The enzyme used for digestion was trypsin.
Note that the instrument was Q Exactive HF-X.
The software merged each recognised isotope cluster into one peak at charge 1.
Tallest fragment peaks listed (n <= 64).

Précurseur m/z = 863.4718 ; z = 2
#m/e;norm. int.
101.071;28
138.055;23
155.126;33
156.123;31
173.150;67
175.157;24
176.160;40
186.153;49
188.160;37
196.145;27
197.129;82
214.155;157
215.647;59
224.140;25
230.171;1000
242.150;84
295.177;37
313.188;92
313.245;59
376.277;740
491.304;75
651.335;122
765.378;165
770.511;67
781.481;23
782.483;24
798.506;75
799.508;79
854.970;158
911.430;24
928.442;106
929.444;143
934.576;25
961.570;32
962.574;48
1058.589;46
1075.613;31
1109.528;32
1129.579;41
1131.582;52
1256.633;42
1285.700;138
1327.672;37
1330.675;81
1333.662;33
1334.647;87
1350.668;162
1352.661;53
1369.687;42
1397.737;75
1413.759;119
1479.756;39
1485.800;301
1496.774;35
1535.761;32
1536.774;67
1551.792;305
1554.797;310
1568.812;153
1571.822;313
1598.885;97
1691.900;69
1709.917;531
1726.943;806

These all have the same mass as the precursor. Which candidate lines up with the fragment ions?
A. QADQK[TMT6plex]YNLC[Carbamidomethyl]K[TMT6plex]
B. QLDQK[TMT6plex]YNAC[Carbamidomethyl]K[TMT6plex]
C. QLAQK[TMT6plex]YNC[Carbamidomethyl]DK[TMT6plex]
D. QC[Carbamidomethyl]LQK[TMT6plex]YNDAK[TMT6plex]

C
Ion types: b and y; matched: 2 for A, 3 for B, 13 for C and 2 for D.

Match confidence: firm
Assignments: 230.171 is tag ion; 376.277 is y1; 765.378 is y4; 1350.668 is b9; 214.155 is a2; 1285.700 is y6; 651.335 is y3; 1413.759 is y7; 928.442 is y5; 313.188 is b3; 242.150 is b2; 491.304 is y2; 798.506 is b5; 770.511 is a5; 1058.589 is b7-17; 295.177 is b3-18; 961.570 is b6; 1075.613 is b7; 101.071 is a1; 224.140 is b2-18; 781.481 is b5-17